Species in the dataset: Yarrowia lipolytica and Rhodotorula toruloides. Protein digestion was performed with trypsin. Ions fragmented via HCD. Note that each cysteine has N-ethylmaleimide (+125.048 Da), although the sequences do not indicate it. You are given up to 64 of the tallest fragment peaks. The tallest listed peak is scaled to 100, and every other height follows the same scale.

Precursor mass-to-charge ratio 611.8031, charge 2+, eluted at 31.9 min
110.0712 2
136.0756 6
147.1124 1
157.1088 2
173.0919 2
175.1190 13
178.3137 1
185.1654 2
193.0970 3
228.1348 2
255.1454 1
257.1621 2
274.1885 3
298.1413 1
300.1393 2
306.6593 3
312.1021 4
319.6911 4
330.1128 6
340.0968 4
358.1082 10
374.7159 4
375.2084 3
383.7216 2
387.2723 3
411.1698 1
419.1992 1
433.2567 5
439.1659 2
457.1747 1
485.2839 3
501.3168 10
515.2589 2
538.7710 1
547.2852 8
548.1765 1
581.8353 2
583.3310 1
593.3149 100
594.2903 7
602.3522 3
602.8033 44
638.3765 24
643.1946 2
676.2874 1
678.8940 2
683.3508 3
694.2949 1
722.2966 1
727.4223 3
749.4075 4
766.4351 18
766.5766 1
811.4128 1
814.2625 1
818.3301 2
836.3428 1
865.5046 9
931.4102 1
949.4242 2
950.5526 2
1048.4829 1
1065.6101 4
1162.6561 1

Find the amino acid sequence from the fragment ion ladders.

Charge 2+ and m/z 611.8031 put the neutral mass of the precursor at 1221.592 Da.

Series: y; read from: C-terminus; start: water plus a proton (19.018):
y1 175.1190: +156.1012 = R
y2 274.1885: +99.0695 = V
y3 387.2723: +113.0838 = L/I
y4 501.3168: +114.0445 = N
y5 638.3765: +137.0597 = H
y6 766.4351: +128.0586 = Q
y7 865.5046: +99.0695 = V
Gap between the last y ion and the whole peptide (MH+): 357.09 = a gap that fits C(+125.05) + E (order open)

b ions, from the N-terminus, starting at a proton (1.007):
b2 358.1082: +357.1009 = a gap that fits C(+125.05) + E (order open)
b3 457.1747: +99.0665 = V
b5 722.2966: +265.1219 = a gap that fits H + Q (order open)
b6 836.3428: +114.0462 = N
b7 949.4242: +113.0814 = L/I
Step from the last b ion to MH+ less water: 255.16 = a gap that fits R + V (order open)

From these steps alone: [gap 357.1009]VQHNLVR. I and L are not distinguished.

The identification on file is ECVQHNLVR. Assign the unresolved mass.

The gap of 357.1009 is EC[+125.0477], calculated 357.099.
Total: 1221.592 Da calculated, 1221.592 Da from the precursor.

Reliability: near certain, 99%
Peaks accounted for:
immonium H: 110.0712
y1-H2O: 157.1088
y1: 175.1190
internal VQ: 228.1348
y2-NH3: 257.1621
y2: 274.1885
y5(2+): 319.6911
a2: 330.1128
b2-H2O: 340.0968
b2: 358.1082
y6-NH3(2+): 375.2084
y6(2+): 383.7216
y3: 387.2723
y7(2+): 433.2567
b3-H2O: 439.1659
b3: 457.1747
y4: 501.3168
y8-NH3(2+): 538.7710
y8(2+): 547.2852
precursor-H2O(2+): 602.8033
y5: 638.3765
b5: 722.2966
y6-NH3: 749.4075
y6: 766.4351
b6-H2O: 818.3301
b6: 836.3428
y7: 865.5046
b7-H2O: 931.4102
b7: 949.4242